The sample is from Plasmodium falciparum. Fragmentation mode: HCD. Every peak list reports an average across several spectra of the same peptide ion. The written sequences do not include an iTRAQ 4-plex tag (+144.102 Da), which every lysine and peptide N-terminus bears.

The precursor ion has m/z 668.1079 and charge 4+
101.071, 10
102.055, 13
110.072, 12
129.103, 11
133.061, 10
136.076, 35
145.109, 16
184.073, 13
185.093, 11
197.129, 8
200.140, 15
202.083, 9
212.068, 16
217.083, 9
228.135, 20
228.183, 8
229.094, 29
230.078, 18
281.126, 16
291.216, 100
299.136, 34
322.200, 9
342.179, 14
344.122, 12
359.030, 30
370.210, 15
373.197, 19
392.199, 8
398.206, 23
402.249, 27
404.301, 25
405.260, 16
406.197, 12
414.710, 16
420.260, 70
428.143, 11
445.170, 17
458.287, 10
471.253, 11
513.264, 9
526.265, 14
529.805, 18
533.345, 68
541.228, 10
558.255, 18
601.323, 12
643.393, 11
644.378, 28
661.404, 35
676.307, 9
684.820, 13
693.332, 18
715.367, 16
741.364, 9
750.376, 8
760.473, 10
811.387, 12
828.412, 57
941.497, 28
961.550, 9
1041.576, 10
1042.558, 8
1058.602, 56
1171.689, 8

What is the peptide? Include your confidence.
1. NNLNNNITDNNIIPSNVQIEK (confidence 99%)

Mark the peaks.
291.216 [y(1)], 420.260 [y(2)], 533.345 [y(3)], 661.404 [y(4)], 760.473 [y(5)], 961.550 [y(7)], 1058.602 [y(8)], 529.805 [y(8)²⁺], 1171.689 [y(9)], 373.197 [b(2)], 828.412 [b(6)], 941.497 [b(7)], 402.249 [y(2)-H2O], 643.393 [y(4)-H2O], 644.378 [y(4)-NH3], 322.200 [y(4)-H2O²⁺], 1041.576 [y(8)-NH3], 811.387 [b(6)-NH3], 458.287 [a(3)], 184.073 [int. SN-H2O], 185.093 [int. PS], 200.140 [int. NL-CO], 202.083 [int. SN], 217.083 [int. TD], 228.135 [int. NL], 229.094 [int. NN], 230.078 [int. DN], 281.126 [int. PSN-H2O], 299.136 [int. PSN], 342.179 [int. NLN], 344.122 [int. DNN], 398.206 [int. PSNV], 445.170 [int. TDNN], 526.265 [int. PSNVQ], 101.071 [immonium Q], 102.055 [immonium E], 145.109 [tag ion]